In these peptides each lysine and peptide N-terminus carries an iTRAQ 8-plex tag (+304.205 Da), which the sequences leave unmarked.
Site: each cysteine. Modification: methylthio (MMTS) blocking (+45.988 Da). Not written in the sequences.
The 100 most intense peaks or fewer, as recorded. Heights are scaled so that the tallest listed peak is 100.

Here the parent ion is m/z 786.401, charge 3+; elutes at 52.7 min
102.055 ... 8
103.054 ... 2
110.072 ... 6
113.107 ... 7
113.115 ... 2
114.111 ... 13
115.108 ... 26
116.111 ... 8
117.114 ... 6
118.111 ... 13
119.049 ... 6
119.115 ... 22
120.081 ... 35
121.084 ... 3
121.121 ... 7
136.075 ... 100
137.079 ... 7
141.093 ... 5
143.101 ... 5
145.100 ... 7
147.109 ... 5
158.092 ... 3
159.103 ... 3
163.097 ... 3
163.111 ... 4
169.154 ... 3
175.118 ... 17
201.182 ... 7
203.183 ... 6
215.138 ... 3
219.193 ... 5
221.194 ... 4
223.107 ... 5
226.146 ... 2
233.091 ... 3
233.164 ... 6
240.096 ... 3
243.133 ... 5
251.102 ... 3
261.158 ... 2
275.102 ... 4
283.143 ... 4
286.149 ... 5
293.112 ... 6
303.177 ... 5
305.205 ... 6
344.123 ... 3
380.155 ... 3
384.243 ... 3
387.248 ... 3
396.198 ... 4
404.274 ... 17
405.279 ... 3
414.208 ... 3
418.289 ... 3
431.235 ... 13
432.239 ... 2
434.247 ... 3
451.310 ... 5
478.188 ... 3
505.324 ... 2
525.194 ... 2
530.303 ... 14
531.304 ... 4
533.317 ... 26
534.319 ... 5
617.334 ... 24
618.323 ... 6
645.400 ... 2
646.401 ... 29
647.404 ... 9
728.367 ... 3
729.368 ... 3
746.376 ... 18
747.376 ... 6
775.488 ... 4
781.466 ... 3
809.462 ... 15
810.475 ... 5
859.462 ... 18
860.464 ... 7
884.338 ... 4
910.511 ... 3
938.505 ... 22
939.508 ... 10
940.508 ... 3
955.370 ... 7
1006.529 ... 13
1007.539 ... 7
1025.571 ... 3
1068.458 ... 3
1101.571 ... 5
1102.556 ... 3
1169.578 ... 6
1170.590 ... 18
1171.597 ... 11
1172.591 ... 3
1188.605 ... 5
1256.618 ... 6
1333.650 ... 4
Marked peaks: immonium Y at 136.075 | b3 at 646.401 | b2 at 533.317 | tag reporter at 115.108 | y5 at 617.334 | b5 at 938.505 | tag reporter at 119.115 | y6 at 746.376 | y7 at 859.462 | b7-H2O at 1170.590 | b1 at 404.274 | y1 at 175.118 | b4 at 809.462 | y4 at 530.303 | y3 at 431.235 | tag reporter at 114.111 | y8 at 1006.529 | tag reporter at 118.111 | b7-H2O 13C at 1171.597 | b5 13C at 939.508 | b3 13C at 647.404 | tag reporter at 116.111 | immonium E at 102.055 | tag reporter at 121.121 | y7 13C at 860.464 | immonium Y 13C at 137.079 | y8 13C at 1007.539 | tag reporter at 113.107 | y6 13C at 747.376 | y9 at 1169.578 | internal YE at 293.112 | internal FL-CO at 233.164 | y10 at 1256.618 | tag reporter at 117.114 | internal YS-CO at 223.107 | b6 at 1101.571 | b2 13C at 534.319 | internal EI at 243.133 | b7 at 1188.605 | y2 at 303.177 | y2-NH3 at 286.149 | b8-H2O at 1333.650 | y4 13C at 531.304 | internal YE-H2O at 275.102 | y3-NH3 at 414.208 | internal YS at 251.102 | y6-H2O at 728.367 | y1-NH3 at 158.092 | internal YS-H2O at 233.091 | b7-H2O 13C2 at 1172.591 | a5 at 910.511 | internal EI-CO at 215.138 | y6-H2O 13C at 729.368 | b5 13C2 at 940.508 | b1 13C at 405.279 | internal FL at 261.158 | tag reporter at 113.115 | y3 13C at 432.239 | a2 at 505.324
Sequence: VEIYEYSYFLESVQQR, 0.99
Elemental formula: C102[13C]7H161N24[15N]O33
Calculated mass: 2356.1894 Da
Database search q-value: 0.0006
Precursor neutral mass: 2356.181 Da

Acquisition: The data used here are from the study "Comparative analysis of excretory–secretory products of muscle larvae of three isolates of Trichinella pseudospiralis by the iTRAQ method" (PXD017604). Source organism: Trichinella pseudospiralis. Excretory-secretory products of muscle larvae from three geographic isolates of Trichinella pseudospiralis (Russia, USA, Australia) were compared by iTRAQ-based quantitative proteomics. Each isolate was labelled with two iTRAQ channels, and all six were pooled, so every run holds all isolates. Sample conditions: material: excretory-secretory products of muscle larvae; time: muscle larva stage; isolates mixed: USA, Australia, Russia (2 channels each). enzyme=trypsin. Tandem mass spectra were obtained on Q Exactive.